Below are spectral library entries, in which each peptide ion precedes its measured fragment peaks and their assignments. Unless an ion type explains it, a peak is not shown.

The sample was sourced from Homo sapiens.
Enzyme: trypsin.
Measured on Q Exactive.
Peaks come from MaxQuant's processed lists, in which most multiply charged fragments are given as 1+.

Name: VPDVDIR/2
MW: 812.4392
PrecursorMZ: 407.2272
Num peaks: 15
158.0913 1 y1-NH3
169.1323 3 a2
175.1179 12 y1
185.0916 5 int PD-CO
197.1272 3 b2
213.0860 13 int PD
271.1748 3 y2-NH3
288.2012 64 y2
312.1534 4 b3
403.2275 7 y3
427.1803 19 int PDVD
502.2960 18 y4
526.2485 1 b5
617.3219 46 y5
714.3740 100 y6
ID confidence: very strong, 99%

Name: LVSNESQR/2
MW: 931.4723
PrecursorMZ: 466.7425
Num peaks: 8
185.1645 32 a2
213.1602 4 b2
216.0978 3 int SQ
390.2102 3 y3
519.2576 4 y4
633.2939 6 y5
720.3250 100 y6
819.3929 20 y7
ID confidence: very strong, 99%